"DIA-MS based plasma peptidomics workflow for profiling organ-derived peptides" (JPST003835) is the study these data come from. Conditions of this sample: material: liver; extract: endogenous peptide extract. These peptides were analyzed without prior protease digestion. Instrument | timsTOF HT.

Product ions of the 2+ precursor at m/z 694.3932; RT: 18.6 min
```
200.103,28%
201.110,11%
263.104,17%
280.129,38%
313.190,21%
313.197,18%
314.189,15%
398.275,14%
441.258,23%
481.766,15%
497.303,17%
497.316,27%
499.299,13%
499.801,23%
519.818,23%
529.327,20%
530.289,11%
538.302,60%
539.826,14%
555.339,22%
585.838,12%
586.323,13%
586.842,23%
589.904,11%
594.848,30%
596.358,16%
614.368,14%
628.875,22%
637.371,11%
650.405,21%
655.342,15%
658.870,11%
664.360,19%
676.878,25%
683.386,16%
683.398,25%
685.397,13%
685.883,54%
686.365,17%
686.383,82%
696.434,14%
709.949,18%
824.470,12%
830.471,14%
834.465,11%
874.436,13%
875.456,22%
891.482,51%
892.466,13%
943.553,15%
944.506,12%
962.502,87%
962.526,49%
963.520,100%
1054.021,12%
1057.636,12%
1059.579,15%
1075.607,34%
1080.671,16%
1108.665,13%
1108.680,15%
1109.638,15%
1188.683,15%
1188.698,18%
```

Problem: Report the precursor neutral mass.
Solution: 1386.772 Da, from (m/z − 1.00728) × 2.

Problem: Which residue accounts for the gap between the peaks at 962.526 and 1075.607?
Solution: Observed 113.081, residue mass 113.084, matched to leucine or isoleucine (L/I).

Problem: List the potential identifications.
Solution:
1) AQILAGGRGKGVFN, very strong

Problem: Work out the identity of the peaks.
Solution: 686.383 [p-NH3^2 M+1] | 538.302 [y11^2] | 685.883 [p-NH3^2] | 891.482 [y9] | 962.526 [y10] | 280.129 [y2] | 1075.607 [y11] | 594.848 [y12^2] | 200.103 [b2] | 313.190 [b3] | 497.303 [b5] | 263.104 [y2-NH3] | 1080.671 [a12] | 481.766 [y10^2] | 1188.683 [y12] | 1108.665 [b12] | 685.397 [p-H2O^2] | 586.323 [y12-NH3^2] | 874.436 [y9-NH3] | 824.470 [b9] | 658.870 [y13^2] | 834.465 [y8]

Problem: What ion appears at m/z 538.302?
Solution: m/z 538.302 represents y11^2, namely the last 11 residues (LAGGRGKGVFN), charge 2+.